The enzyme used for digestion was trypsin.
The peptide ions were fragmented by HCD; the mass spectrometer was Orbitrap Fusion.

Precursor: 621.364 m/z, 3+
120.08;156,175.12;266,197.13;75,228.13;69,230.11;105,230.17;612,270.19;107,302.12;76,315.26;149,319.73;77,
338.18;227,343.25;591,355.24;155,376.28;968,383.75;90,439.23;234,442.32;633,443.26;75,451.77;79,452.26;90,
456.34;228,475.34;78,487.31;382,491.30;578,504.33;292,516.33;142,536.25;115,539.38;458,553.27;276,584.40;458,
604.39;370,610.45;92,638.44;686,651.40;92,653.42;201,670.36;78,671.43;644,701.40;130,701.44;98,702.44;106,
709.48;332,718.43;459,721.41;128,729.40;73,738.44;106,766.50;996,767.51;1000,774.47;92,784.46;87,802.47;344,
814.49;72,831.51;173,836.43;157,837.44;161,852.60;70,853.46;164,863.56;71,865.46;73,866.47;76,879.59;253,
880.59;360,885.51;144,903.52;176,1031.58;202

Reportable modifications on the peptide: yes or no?
Yes. Reportable: a TMT 6/10/11-plex tag on the N-terminus and a TMT 6/10/11-plex tag on K12.

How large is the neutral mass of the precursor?
The expression (m/z − 1.00728) × 3 evaluates to 1861.070 Da.

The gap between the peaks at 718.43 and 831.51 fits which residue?
The two peaks differ by 113.08; this matches leucine or isoleucine (L/I), residue mass 113.08.

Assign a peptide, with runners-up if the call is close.
[TMT6plex]-LLQSMTQLNLDK[TMT6plex] [0.99]

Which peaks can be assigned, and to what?
cleaved tag 230.17 | a1 315.26 | b1 343.25 | y1 376.28 | b2 456.34 | y2 491.30 | b3 584.40 | y3 604.39 | b4-H2O 653.42 | b4 671.43 | y4-NH3 701.40 | y4 718.43 | a5 774.47 | b5-H2O 784.46 | b5 802.47 | y5-NH3 814.49 | y5 831.51 | b6-H2O 885.51 | b6 903.52 | b7 1031.58

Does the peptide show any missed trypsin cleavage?
The peptide contains none.

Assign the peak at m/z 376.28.
The ion y1 accounts for m/z 376.28: the last residue (K), charge 1+.

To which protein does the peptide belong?
GH07821p (mRpS22, Q9VAY9), residues 51 to 62.